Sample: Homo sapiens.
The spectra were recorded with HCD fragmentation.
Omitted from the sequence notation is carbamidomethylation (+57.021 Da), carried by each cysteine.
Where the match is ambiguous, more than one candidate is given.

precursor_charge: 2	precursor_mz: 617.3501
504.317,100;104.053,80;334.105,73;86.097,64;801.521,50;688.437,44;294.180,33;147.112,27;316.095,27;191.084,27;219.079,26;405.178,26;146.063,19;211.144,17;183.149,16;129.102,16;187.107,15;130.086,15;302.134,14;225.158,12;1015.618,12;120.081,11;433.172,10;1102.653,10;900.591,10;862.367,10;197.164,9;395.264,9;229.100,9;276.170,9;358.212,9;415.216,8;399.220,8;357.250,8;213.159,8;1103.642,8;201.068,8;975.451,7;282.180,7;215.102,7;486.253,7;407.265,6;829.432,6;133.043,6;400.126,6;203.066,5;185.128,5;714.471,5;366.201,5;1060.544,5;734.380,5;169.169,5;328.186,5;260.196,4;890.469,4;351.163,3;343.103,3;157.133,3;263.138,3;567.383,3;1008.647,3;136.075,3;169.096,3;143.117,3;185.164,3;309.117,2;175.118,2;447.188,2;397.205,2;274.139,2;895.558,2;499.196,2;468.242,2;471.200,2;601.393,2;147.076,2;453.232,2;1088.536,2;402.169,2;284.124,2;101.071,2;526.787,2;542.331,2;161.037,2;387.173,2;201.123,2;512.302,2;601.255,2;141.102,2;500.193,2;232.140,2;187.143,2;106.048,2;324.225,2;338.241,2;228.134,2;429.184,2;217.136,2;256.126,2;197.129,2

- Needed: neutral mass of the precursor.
  Computed: 1232.686 Da. Method: (m/z − 1.00728) × 2.

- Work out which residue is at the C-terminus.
  K = lysine.

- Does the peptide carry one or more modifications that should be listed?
  Nope.

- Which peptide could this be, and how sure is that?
  MSDVLALPIFK
Confidence: secure

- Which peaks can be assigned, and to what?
  86.097 imm L/I, 104.053 imm M, 120.081 imm F, 129.102 y1-H2O, 130.086 y1-NH3, 147.112 y1, 157.133 internal LA-CO, 183.149 internal LP-CO, 185.128 internal LA, 185.164 internal VL-CO, 187.107 internal DV-CO, 191.084 a2, 201.068 b2-H2O, 203.066 internal SD, 211.144 internal LP, 213.159 internal VL, 215.102 internal DV, 219.079 b2, 276.170 y2-H2O, 282.180 internal ALP, 284.124 internal SDV-H2O, 294.180 y2, 302.134 internal SDV, 316.095 b3-H2O, 324.225 internal LPI, 328.186 internal DVL, 334.105 b3, 358.212 internal PIF, 395.264 internal LALP, 399.220 internal DVLA, 405.178 a4, 407.265 y3, 415.216 internal SDVL, 433.172 b4, 504.317 y4, 688.437 y6, 801.521 y7, 900.591 y8, 1015.618 y9, 1102.653 y10